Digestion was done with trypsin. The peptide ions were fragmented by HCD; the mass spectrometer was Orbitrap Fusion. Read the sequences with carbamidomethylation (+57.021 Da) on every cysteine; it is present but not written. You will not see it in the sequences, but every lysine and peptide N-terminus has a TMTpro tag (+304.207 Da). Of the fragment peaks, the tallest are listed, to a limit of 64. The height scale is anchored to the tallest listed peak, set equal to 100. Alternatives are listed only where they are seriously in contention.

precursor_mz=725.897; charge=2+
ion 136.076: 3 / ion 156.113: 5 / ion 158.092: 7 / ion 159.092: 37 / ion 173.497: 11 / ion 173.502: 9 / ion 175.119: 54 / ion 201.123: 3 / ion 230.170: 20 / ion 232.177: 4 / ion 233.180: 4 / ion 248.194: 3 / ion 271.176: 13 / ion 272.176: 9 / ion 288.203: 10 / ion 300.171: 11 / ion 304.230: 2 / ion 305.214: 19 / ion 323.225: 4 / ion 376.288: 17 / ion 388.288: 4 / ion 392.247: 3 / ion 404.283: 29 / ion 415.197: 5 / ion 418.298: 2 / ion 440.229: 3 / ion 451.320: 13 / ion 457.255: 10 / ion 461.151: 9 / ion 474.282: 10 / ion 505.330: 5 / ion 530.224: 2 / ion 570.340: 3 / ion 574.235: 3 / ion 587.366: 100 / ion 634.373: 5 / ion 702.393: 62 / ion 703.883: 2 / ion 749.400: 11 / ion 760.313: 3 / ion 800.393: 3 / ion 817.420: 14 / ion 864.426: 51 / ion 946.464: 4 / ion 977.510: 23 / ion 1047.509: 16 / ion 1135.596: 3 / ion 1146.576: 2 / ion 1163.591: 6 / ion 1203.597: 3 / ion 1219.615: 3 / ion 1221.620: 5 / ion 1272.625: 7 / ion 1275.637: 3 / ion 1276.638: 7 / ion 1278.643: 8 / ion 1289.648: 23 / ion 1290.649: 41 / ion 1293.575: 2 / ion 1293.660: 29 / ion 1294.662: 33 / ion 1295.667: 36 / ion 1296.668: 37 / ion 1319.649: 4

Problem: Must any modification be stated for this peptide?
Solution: No, nothing to report.

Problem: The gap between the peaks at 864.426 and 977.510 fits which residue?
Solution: The interval measures 113.084 and matches leucine or isoleucine (L/I), residue mass 113.084.

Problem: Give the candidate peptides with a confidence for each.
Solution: VTEDDLWIR
Probability: 0.99

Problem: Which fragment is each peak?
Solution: y1 at 175.119, y2 at 288.203, y3 at 474.282, y4 at 587.366, y5 at 702.393, y6 at 817.420, y7 at 946.464, y8 at 1047.509, b1 at 404.283, b2 at 505.330, b3 at 634.373, b4 at 749.400, b5 at 864.426, b6 at 977.510, b7 at 1163.591, y1-NH3 at 158.092, y2-NH3 at 271.176, y3-NH3 at 457.255, y4-NH3 at 570.340, y6-NH3 at 800.393, a1 at 376.288, a7 at 1135.596, internal LW-CO at 272.176, internal LW at 300.171, internal DLW at 415.197, internal TEDD at 461.151, internal DDLW at 530.224, Imm-W at 159.092, whole tag at 305.214

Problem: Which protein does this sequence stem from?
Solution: Potassium channel subfamily T member 1 (Kcnt1, Q9Z258), residues 993 to 1001.

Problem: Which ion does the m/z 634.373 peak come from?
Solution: m/z 634.373 is due to b3, that is, the first 3 residues (VTE), charge 1+.